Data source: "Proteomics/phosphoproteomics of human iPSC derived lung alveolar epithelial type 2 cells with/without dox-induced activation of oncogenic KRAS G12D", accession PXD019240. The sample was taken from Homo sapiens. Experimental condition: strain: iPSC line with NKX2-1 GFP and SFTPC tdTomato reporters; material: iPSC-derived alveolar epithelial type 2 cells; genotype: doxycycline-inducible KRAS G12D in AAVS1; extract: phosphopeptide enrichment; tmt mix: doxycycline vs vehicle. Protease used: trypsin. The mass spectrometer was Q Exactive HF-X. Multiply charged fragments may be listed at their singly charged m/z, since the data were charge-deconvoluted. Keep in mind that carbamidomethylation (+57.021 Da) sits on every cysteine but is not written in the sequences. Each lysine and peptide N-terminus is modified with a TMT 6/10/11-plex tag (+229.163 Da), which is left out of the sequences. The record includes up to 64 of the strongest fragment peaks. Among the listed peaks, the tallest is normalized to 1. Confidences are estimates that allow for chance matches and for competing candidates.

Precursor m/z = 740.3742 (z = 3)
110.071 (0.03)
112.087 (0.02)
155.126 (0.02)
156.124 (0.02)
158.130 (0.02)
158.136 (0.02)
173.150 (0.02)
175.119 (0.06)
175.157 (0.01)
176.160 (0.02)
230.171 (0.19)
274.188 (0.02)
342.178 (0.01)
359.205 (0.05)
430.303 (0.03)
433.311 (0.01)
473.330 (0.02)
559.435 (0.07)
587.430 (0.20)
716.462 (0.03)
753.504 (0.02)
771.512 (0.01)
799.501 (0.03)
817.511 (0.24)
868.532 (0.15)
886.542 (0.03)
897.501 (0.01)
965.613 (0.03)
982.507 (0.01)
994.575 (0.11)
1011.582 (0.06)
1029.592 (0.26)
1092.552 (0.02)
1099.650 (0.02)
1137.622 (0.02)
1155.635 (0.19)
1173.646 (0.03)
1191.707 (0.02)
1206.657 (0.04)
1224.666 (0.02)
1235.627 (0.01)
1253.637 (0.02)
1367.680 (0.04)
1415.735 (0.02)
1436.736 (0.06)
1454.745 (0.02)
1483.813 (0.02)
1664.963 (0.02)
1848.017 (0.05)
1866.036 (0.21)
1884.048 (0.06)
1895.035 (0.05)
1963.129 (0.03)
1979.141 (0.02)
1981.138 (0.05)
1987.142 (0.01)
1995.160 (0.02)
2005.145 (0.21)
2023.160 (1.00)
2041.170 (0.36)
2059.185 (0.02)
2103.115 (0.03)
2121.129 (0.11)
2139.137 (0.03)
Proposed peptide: KPS(ph)DGS(ph)PDTKPSR
How sure: very high, 99%
Elemental formula: C80[13C]12H156N21[15N]3O34P2 | Error: +0.1 ppm | Protein's organism: Homo sapiens | Neutral mass: 2218.101 Da | Stretches of unproven order: P2-S6, P7-D8, P11-S12
Annotated peaks: y1+ 175.119 | y3+ 359.205 | y4+ 716.462 | y5+ 817.511 | y7+ 1029.592 | b1+ 587.430 | y3-NH3+ 342.178 | y5-H2O+ 799.501 | y7-H2O+ 1011.582 | y9-H3PO4+ 1155.635 | b3-H3PO4+ 753.504 | b4-H3PO4+ 868.532 | b6-H3PO4+ 1092.552 | a1+ 559.435 | imm. R-NH3 112.087 | intact tag 230.171